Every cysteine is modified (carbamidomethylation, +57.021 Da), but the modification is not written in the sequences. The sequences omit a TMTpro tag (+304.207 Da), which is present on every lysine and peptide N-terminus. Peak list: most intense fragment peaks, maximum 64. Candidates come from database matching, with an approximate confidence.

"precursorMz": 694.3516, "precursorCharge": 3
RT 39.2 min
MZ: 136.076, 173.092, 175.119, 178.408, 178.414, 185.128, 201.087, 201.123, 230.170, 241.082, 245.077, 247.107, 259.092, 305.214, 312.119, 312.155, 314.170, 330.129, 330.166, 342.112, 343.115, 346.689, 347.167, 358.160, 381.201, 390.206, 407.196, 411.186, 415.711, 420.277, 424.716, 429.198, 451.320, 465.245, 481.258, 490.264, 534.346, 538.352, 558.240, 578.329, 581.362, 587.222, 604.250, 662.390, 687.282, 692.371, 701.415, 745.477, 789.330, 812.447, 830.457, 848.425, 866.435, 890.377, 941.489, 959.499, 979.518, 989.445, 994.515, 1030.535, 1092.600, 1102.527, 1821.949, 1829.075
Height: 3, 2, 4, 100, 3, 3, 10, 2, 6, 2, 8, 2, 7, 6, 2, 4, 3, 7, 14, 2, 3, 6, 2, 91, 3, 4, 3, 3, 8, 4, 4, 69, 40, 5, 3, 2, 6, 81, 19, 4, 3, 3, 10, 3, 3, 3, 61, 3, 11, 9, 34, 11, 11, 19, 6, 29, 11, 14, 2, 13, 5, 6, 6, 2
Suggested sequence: CLNSSLLVTGQPCGDR, probability 0.90
Bonds covered: 11 of 15
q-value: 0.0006
Organism: Homo sapiens
Measured neutral mass: 2080.033 Da
Order taken from the database: G10-Q11, P12-C13, G14-D15
Assigned peaks: 175.119 = y1 +R | 347.167 = y3 +GD | 604.250 = y5 +PC | 789.330 = y7 +GQ | 890.377 = y8 +T | 989.445 = y9 +V | 1102.527 = y10 +L | 465.245 = b1 +C | 578.329 = b2 +L | 692.371 = b3 +N | 866.435 = b5 +SS | 979.518 = b6 +L | 1092.600 = b7 +L | 587.222 = y5-17 | 848.425 = b5-18 | 305.214 = intact tag

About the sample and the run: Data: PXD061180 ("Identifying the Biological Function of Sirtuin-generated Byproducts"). This one is from Homo sapiens. Experimental condition: strain: HCT116; material: cell lysate; extract: soluble fraction after 48-58 °C heat gradient; multiplexed treatments: water control, O-acetyl-ADP-ribose, ADP-ribose, nicotinamide, NAD, AMP (1 mM each). Enzyme used for proteolysis: trypsin. Instrument: Orbitrap Fusion Lumos (fragmentation by HCD).